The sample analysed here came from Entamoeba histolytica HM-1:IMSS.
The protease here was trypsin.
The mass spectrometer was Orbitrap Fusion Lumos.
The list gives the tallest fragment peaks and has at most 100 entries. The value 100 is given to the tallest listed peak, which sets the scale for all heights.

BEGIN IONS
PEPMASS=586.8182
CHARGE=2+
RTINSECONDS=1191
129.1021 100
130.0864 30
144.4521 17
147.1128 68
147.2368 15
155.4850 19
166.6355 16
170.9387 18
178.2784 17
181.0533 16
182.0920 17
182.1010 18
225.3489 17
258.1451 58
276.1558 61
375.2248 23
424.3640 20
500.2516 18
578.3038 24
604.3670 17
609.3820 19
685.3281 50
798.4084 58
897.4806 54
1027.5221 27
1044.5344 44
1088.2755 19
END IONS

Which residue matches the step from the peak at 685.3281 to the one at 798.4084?
Subtraction gives 113.0803, which matches the residue mass of leucine or isoleucine (L/I) (113.0841).

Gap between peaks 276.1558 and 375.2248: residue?
The spacing comes out at 99.0690. That corresponds to valine (V), residue mass 99.0684.

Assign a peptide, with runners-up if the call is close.
KGQQNELVEK
Certainty: 0.99

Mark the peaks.
129.1021 is y1-H2O, 130.0864 is y1-NH3, 147.1128 is y1, 258.1451 is y2-H2O, 276.1558 is y2, 375.2248 is y3, 578.3038 is p-NH3 2+, 685.3281 is b6, 798.4084 is b7, 897.4806 is b8, 1044.5344 is y9

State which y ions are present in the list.
y1, y2, y3 and y9.

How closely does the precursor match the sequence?
The mass error is +1.8 ppm, as the calculated m/z is 586.8171.